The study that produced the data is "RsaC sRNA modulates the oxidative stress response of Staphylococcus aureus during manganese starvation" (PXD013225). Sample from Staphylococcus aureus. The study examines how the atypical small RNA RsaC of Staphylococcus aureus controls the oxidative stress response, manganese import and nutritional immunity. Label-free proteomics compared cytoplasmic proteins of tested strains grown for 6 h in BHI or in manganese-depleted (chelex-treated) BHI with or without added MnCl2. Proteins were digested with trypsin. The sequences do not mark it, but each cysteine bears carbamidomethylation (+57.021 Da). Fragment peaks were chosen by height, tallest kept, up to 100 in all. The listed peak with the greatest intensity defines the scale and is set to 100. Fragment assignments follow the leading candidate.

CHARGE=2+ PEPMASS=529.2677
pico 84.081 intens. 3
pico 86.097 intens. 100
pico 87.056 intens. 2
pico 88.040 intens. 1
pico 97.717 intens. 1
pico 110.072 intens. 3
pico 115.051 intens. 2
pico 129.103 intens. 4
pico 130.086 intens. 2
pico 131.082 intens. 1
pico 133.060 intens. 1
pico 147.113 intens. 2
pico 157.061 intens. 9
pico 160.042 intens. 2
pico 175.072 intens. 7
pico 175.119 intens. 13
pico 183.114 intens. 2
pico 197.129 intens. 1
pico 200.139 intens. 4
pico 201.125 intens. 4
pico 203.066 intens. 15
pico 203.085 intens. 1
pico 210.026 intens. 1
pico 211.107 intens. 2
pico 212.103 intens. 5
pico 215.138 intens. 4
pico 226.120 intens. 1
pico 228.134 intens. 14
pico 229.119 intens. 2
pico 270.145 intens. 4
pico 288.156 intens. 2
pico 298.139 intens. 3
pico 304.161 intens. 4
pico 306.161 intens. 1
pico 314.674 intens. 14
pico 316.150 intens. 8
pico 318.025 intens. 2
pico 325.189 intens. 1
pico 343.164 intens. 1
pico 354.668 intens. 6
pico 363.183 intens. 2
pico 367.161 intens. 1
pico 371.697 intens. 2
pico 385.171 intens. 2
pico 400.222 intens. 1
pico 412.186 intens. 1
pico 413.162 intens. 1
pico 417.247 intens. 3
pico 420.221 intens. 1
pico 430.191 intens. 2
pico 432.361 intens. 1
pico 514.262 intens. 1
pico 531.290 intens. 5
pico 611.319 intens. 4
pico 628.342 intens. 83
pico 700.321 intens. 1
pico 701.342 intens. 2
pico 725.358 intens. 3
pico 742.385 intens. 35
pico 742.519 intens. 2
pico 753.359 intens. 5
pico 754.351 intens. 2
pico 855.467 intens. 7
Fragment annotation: 86.10 is immonium L/I | 87.06 is immonium N | 88.04 is immonium D | 175.07 is a2 | 175.12 is y1 | 200.14 is int. IN-CO | 201.13 is int. DI-CO | 203.07 is b2 | 212.10 is int. NP | 228.13 is int. IN | 229.12 is int. DI | 288.16 is a3 | 298.14 is b3-H2O | 304.16 is y2 | 306.16 is y5-NH3 2+ | 314.67 is y5 2+ | 316.15 is b3 | 325.19 is int. INP | 343.16 is int. DIN | 363.18 is y6-NH3 2+ | 371.70 is y6 2+ | 400.22 is y3-NH3 | 412.19 is b4-H2O | 413.16 is b4-NH3 | 417.25 is y3 | 430.19 is b4 | 514.26 is y4-NH3 | 531.29 is y4 | 611.32 is y5-NH3 | 628.34 is y5 | 725.36 is y6-NH3 | 742.39 is y6 | 855.47 is y7
Assignment: SDINPNIER
Estimated confidence: secure
Alternative assignments: none close
PTMs: none; Chemical formula: C43H72N14O17; Precursor error: +0.8 ppm; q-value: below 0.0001; Neutral mass: 1056.521 Da